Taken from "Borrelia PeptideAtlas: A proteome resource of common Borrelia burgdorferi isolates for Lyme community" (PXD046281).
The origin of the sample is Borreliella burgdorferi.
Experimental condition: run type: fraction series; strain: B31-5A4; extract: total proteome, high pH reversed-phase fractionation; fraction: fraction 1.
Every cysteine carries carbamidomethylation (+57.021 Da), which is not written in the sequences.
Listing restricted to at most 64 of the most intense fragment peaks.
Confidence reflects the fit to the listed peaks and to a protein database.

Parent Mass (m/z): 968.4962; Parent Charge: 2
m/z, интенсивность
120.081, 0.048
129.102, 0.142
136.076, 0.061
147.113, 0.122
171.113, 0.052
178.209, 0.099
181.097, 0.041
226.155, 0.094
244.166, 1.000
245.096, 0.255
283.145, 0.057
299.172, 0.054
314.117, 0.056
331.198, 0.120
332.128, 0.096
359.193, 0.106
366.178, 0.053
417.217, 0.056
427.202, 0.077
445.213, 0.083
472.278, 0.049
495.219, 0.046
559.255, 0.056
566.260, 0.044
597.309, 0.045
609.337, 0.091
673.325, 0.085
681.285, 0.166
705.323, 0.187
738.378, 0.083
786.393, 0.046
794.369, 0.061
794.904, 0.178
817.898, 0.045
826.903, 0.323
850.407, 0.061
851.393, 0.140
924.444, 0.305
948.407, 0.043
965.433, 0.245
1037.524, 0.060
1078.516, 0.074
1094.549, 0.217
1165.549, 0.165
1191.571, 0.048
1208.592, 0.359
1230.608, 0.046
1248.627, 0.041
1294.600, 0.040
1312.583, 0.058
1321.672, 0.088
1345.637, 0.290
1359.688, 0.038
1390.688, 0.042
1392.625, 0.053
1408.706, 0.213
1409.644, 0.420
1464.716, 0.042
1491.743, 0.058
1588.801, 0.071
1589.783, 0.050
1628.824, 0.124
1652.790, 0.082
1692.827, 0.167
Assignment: IGLPM(ox)SINGIGEEHIDPK
How sure: confident, 99%
Precursor error: +0.4 ppm
Matched intensity: 63%
Bond coverage: 14 of 17
Fragment ions: y1 +K = 147.113, y2 +P = 244.166, y3 +D = 359.193, y4 +I = 472.278, y5 +H = 609.337, y6 +E = 738.378, y8 +GE = 924.444, y9 +I = 1037.524, y10 +G = 1094.549, y11 +N = 1208.592, y12 +I = 1321.672, y13 +S = 1408.706, y15 +PM(ox) = 1652.790, y15²⁺ = 826.903, b2 +IG = 171.113, b14 = 1464.716, b16 +ID = 1692.827, y1-H2O = 129.102, y2-H2O = 226.155, y11-NH3 = 1191.571, y13-H2O = 1390.688, y14-CH4SO = 1491.743, y15-CH4SO = 1588.801, y15-CH4SO²⁺ = 794.904, y15-H2O²⁺ = 817.898, b6-H2O = 597.309, b16-CH4SO = 1628.824, int PM(ox) = 245.096, int PM(ox)S-H2O = 314.117, int PM(ox)S = 332.128, int HID = 366.178, int LPM(ox)S = 445.213, int EHID = 495.219, int PM(ox)SIN = 559.255, y15-CH4SO iso1 = 1589.783